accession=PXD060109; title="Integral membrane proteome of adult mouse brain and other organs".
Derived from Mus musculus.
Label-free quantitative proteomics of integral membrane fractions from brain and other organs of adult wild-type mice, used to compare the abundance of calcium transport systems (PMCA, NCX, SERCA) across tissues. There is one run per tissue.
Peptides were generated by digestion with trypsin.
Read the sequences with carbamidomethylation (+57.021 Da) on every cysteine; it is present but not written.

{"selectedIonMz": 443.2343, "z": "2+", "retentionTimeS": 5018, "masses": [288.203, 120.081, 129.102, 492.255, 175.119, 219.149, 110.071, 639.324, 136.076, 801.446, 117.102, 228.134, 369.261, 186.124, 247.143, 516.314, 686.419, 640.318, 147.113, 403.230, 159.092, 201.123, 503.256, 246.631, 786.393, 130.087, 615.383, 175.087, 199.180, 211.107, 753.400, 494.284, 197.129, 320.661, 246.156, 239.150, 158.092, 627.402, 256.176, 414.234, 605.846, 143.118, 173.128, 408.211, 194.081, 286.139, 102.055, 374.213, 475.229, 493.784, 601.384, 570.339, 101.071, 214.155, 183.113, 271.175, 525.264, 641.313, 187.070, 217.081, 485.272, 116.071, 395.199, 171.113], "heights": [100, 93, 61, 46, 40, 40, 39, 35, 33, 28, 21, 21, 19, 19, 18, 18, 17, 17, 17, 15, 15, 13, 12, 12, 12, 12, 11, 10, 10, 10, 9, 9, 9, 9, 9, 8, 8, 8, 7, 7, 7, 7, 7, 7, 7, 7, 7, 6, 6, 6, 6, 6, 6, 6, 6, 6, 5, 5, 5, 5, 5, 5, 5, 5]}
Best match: VFFPGYR [99%]
Molecular formula: C45H60N10O9
Theoretical neutral mass: 884.4545 Da
Error: -0.5 ppm
Order taken from the database: G5-Y6
What each peak is:
* 120.081 = Imm-F
* 136.076 = Imm-Y
* 158.092 = y1-NH3
* 175.119 = y1
* 219.149 = a2
* 246.631 = y4 2+
* 247.143 = b2
* 395.199 = y3
* 475.229 = y4-NH3
* 492.255 = y4
* 639.324 = y5
* 786.393 = y6
Another precursor seems to contribute: VQLGKDAVLDLR, 3+, precursor 442.93. Ions: b2 228.134, y2 288.203, y3 403.230, y4 516.314, y5 615.383, y6 686.419, y7 801.446